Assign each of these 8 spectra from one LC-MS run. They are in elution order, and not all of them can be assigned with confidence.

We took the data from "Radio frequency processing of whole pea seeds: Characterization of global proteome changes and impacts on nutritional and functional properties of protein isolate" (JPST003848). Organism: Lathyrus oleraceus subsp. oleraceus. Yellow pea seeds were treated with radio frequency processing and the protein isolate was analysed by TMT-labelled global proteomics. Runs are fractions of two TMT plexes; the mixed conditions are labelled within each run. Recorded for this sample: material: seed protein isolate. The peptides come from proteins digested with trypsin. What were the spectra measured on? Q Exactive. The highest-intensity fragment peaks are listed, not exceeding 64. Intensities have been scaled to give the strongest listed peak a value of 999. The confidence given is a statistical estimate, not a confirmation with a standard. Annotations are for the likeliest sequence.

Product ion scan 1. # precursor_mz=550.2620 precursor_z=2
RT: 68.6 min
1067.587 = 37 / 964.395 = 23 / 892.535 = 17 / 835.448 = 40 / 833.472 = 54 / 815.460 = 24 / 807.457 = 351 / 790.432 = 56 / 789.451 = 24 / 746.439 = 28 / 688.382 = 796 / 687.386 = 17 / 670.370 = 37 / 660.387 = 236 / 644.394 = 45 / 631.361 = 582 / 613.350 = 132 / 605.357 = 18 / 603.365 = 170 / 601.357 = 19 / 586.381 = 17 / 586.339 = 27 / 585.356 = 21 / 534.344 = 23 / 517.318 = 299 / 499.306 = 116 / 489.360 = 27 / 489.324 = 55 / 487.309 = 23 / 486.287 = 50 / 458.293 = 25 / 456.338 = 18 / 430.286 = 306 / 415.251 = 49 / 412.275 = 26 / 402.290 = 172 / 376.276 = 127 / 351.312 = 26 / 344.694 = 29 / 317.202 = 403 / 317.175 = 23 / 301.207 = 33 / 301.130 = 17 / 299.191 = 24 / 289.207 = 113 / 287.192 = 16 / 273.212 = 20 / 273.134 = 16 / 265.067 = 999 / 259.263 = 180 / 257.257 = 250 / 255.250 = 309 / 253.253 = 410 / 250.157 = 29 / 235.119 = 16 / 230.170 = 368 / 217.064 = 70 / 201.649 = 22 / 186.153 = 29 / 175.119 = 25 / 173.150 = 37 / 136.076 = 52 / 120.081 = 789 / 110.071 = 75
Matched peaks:
| m/z | ion |
|---|---|
| 120.081 | F immonium |
| 230.170 | tag ion |
| 265.067 | y2 |
| 289.207 | a1 |
| 317.202 | b1 |
| 402.290 | a2 |
| 412.275 | b2-H2O |
| 430.286 | b2 |
| 489.324 | a3 |
| 499.306 | b3-H2O |
| 517.318 | b3 |
| 603.365 | a4 |
| 613.350 | b4-H2O |
| 631.361 | b4 |
| 660.387 | a5 |
| 670.370 | b5-H2O |
| 688.382 | b5 |
| 807.457 | a6 |
| 835.448 | b6 |
Shortlist: {"[+229.1629]-SISNGFPC[+45.9877]": "likely, 80%"}

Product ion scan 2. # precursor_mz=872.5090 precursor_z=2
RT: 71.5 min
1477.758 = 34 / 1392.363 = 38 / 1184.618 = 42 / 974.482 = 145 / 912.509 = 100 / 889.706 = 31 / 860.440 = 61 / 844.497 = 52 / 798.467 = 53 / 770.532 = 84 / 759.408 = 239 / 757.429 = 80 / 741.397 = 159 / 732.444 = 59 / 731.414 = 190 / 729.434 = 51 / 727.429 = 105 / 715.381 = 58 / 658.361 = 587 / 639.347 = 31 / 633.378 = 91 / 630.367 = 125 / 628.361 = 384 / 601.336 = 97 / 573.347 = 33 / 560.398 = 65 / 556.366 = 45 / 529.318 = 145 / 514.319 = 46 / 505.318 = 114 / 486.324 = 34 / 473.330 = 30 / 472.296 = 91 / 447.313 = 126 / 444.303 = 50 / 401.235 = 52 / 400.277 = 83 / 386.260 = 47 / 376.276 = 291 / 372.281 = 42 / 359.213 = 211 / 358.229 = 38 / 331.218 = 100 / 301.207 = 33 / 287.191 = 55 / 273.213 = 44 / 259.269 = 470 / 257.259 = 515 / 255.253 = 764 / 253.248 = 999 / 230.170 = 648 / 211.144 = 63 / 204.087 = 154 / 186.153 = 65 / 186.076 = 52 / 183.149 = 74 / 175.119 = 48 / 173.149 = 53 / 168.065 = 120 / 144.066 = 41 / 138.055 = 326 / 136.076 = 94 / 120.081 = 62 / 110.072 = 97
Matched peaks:
| m/z | ion |
|---|---|
| 230.170 | tag ion |
| 331.218 | a1 |
| 359.213 | b1 |
| 376.276 | y1 |
| 444.303 | a2 |
| 447.313 | y2 |
| 472.296 | b2 |
| 560.398 | y3 |
| 573.347 | a3 |
| 601.336 | b3 |
| 630.367 | a4 |
| 658.361 | b4 |
| 729.434 | a5 |
| 757.429 | b5 |
| 770.532 | y5 |
| 860.440 | b6 |
| 974.482 | b7 |
| 1184.618 | b9 |
Shortlist: {"[+229.1629]-ELEGVCNPIIAK[+229.1629]": "probable, 90%"}

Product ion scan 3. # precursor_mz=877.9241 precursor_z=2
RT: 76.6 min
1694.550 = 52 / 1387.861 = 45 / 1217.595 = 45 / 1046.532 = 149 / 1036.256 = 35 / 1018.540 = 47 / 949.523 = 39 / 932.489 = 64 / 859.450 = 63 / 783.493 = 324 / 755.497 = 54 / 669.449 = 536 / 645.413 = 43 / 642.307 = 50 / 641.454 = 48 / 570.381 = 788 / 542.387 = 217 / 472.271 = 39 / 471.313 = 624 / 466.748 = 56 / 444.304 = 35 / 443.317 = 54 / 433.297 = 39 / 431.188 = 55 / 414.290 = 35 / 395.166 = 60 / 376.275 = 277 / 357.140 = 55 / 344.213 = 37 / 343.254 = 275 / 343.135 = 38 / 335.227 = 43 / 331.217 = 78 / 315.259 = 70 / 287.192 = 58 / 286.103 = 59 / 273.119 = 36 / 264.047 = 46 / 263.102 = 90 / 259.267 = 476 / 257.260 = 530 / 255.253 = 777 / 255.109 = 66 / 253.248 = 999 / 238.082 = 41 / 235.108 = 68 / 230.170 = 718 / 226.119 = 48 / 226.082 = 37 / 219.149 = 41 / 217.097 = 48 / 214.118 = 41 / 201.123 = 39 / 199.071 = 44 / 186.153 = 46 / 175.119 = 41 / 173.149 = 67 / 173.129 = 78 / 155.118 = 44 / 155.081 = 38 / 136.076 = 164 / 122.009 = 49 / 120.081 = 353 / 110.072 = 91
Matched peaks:
| m/z | ion |
|---|---|
| 120.081 | F immonium |
| 230.170 | tag ion |
| 255.109 | internal-GNT-H2O |
| 273.119 | internal-GNT |
| 315.259 | a1 |
| 343.254 | b1 |
| 443.317 | a2 |
| 471.313 | b2 |
| 542.387 | a3 |
| 570.381 | b3 |
| 641.454 | a4 |
| 669.449 | b4 |
| 755.497 | a5 |
| 783.493 | b5 |
| 932.489 | b6 |
| 1018.540 | a7 |
| 1046.532 | b7 |
| 1217.595 | b9 |
Shortlist: {"[+229.1629]-LQVVNC[+45.9877]NGNTVFDG": "likely, 80%"}

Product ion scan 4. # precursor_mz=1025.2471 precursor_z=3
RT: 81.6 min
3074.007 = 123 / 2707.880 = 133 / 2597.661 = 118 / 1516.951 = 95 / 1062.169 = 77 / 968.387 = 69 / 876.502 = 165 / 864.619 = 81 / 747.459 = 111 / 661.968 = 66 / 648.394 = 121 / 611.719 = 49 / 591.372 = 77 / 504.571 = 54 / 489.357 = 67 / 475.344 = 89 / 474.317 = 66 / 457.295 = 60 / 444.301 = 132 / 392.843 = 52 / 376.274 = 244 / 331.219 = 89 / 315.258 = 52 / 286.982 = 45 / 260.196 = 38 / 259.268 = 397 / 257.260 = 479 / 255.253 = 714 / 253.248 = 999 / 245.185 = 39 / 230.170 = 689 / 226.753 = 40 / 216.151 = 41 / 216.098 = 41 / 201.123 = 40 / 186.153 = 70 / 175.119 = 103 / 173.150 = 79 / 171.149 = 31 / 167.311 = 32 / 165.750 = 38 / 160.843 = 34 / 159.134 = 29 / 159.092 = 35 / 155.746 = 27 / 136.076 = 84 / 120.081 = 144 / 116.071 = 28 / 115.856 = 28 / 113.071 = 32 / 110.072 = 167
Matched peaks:
| m/z | ion |
|---|---|
| 120.081 | F immonium |
| 159.092 | W immonium |
| 230.170 | tag ion |
| 331.219 | b1 |
| 376.274 | y1 |
| 444.301 | b2 |
| 474.317 | y4²⁺ |
| 475.344 | y2 |
| 591.372 | b3 |
| 648.394 | b4 |
| 747.459 | b5 |
| 876.502 | b6 |
Shortlist: {"[+229.1629]-TLFGVEVEPADGLAPVWDK[+229.1629]DVK[+229.1629] as its M+1 isotope": "probable, 90%"}
Modified residues: a TMT 6/10/11-plex tag on the N-terminus, a TMT 6/10/11-plex tag on K19 and a TMT 6/10/11-plex tag on K22 | Molecular formula: C134[13C]12H229N28[15N]3O40 | Monoisotopic mass: 3071.7152 Da | Species: Pisum sativum | Order not fixed by the main ion series: V7-D18, K19-D20

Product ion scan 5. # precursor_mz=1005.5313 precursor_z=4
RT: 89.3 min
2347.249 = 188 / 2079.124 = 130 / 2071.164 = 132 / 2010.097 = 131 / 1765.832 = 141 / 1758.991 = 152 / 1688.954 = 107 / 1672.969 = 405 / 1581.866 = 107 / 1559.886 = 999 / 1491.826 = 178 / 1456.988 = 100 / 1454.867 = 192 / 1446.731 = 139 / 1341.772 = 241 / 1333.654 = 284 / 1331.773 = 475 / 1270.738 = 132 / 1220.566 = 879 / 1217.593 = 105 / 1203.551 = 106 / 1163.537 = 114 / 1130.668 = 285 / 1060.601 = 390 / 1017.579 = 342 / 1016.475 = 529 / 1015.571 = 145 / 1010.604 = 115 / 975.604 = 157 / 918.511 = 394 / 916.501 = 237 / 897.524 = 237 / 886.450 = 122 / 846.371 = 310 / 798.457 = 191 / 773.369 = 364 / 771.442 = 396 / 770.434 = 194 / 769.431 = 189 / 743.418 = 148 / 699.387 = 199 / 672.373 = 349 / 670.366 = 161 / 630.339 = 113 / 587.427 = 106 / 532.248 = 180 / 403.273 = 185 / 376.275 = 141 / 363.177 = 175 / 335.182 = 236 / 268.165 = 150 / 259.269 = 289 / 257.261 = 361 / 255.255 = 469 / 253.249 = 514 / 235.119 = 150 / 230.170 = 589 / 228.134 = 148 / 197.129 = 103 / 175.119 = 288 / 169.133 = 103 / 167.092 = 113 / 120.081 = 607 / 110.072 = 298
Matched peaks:
| m/z | ion |
|---|---|
| 110.072 | H immonium |
| 120.081 | F immonium |
| 175.119 | y1 |
| 230.170 | tag ion |
| 268.165 | internal-PVA |
| 363.177 | internal-PAGH |
| 532.248 | y4 |
| 699.387 | b5 |
| 770.434 | b6 |
| 846.371 | y7 |
| 1016.475 | y9 |
| 1163.537 | y10 |
| 1203.551 | y11-NH3 |
| 1220.566 | y11 |
| 1333.654 | y12 |
| 1446.731 | y13 |
| 1491.826 | b13 |
| 1758.991 | b16 |
Shortlist: {"[+229.1629]-LSPGDAFVIPAGHPVAINASSDLNLIGFGINAENNER": "possible, 40%"}

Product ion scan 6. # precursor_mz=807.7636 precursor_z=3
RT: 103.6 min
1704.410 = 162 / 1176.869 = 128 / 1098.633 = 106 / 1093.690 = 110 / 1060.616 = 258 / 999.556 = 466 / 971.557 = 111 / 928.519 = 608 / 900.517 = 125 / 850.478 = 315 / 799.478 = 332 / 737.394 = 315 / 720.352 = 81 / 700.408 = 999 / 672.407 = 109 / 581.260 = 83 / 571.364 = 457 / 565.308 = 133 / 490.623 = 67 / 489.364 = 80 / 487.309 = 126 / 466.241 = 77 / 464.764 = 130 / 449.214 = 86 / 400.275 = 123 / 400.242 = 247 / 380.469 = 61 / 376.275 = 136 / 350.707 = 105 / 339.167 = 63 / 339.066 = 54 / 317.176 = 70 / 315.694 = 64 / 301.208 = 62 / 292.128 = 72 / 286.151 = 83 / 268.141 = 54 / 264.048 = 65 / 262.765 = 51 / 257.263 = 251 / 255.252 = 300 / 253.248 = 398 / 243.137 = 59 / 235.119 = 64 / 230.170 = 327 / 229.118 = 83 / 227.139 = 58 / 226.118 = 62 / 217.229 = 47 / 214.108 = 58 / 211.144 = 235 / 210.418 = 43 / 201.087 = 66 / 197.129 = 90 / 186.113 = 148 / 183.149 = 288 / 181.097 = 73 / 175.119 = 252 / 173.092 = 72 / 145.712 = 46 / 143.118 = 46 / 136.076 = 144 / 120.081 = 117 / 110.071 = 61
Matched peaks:
| m/z | ion |
|---|---|
| 136.076 | Y immonium |
| 173.092 | internal-TA |
| 175.119 | y1 |
| 183.149 | internal-PI-CO |
| 201.087 | internal-EA |
| 211.144 | internal-PI |
| 229.118 | internal-EV |
| 230.170 | tag ion |
| 264.048 | internal-C[+45.9877]N |
| 286.151 | y2-NH3 |
| 292.128 | internal-YQ |
| 350.707 | b3²⁺ |
| 400.242 | b4²⁺ |
| 449.214 | y3-NH3 |
| 464.764 | b5²⁺ |
| 466.241 | y3 |
| 565.308 | y4 |
| 571.364 | b2 |
| 672.407 | a3 |
| 700.408 | b3 |
| 737.394 | y6 |
| 799.478 | b4 |
| 850.478 | y7 |
| 928.519 | b5 |
| 971.557 | a6 |
| 999.556 | b6 |
| 1060.616 | y9 |
| 1098.633 | b7 |
Shortlist: {"[+229.1629]-LK[+100.0160]EVEAVC[+45.9877]NPIITAVYQR": "possible, 40%"}

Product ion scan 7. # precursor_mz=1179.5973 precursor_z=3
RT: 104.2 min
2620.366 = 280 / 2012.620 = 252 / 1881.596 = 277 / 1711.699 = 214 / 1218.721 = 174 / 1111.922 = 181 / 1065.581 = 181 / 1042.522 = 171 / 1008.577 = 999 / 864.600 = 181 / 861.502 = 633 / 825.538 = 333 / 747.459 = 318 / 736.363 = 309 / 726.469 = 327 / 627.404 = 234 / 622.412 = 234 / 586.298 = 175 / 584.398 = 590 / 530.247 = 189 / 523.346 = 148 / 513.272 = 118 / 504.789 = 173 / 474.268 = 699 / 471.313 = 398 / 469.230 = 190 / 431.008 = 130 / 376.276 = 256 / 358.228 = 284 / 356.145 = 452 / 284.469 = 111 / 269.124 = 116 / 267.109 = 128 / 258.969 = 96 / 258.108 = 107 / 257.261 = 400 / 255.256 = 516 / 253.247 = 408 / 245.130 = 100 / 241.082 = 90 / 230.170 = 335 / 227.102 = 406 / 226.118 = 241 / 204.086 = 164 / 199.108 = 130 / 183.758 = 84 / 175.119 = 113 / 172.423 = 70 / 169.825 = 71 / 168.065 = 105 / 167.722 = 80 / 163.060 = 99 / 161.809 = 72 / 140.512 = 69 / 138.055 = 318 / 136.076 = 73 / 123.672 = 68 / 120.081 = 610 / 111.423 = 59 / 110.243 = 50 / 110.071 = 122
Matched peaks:
| m/z | ion |
|---|---|
| 110.071 | H immonium |
| 120.081 | F immonium |
| 136.076 | Y immonium |
| 175.119 | y1 |
| 230.170 | tag ion |
| 258.108 | internal-ADA |
| 356.145 | internal-PEE |
| 358.228 | b1 |
| 469.230 | internal-PEEL |
| 471.313 | b2 |
| 474.268 | y4 |
| 530.247 | y9²⁺ |
| 584.398 | b3 |
| 736.363 | y6 |
| 747.459 | b4 |
| 861.502 | b5 |
| 1008.577 | b6 |
Shortlist: {"[+229.1629]-QLIYNFPEELFADAGILAIEHADFDGIER as its M+1 isotope": "probable, 90%"}
Modified residues: a TMT 6/10/11-plex tag on the N-terminus | Molecular formula: C160[13C]4H244N37[15N]O49 | Monoisotopic mass: 3534.7874 Da | Species: Pisum sativum | Order not fixed by the main ion series: P7-E20, H21-D23, F24-D25, G26-E28

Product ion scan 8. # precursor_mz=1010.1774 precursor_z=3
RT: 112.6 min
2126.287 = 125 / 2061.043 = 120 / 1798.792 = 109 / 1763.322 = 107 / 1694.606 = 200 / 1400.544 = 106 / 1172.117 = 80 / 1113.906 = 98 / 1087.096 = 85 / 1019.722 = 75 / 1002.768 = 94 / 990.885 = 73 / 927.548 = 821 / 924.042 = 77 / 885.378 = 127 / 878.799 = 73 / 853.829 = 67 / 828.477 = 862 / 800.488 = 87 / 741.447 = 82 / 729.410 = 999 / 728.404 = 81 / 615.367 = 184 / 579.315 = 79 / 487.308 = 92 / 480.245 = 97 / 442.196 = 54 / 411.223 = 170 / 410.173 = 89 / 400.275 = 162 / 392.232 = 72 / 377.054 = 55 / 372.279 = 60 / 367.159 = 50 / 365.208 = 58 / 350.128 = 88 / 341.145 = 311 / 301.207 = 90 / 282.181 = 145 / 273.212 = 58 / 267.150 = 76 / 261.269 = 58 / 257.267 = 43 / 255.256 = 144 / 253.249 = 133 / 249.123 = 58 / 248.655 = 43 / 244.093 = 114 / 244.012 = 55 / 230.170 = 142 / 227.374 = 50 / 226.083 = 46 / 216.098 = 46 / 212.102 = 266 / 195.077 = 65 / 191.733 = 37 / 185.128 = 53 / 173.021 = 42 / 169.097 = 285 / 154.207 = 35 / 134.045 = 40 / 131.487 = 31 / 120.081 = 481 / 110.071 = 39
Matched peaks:
| m/z | ion |
|---|---|
| 120.081 | F immonium |
| 134.045 | y1 |
| 169.097 | internal-PA |
| 185.128 | internal-AL |
| 212.102 | internal-PN |
| 216.098 | internal-SQ |
| 226.083 | internal-NE-H2O |
| 230.170 | tag ion |
| 244.093 | internal-NE |
| 249.123 | internal-FT |
| 273.212 | a1 |
| 282.181 | internal-PAL |
| 301.207 | b1 |
| 341.145 | internal-PNE |
| 372.279 | a2 |
| 400.275 | b2 |
| 410.173 | internal-FFD |
| 411.223 | internal-PALE |
| 442.196 | internal-TPNE |
| 487.308 | b3 |
| 615.367 | b4 |
| 729.410 | b5 |
| 800.488 | a6 |
| 828.477 | b6 |
| 927.548 | b7 |
Shortlist: {"[+229.1629]-AVSQNVVPALESVFFDLNFTPNEFD": "probable, 90%"}
Modified residues: a TMT 6/10/11-plex tag on the N-terminus | Molecular formula: C137[13C]4H207N30[15N]O43 | Monoisotopic mass: 3027.5069 Da | Order not fixed by the main ion series: P8-F24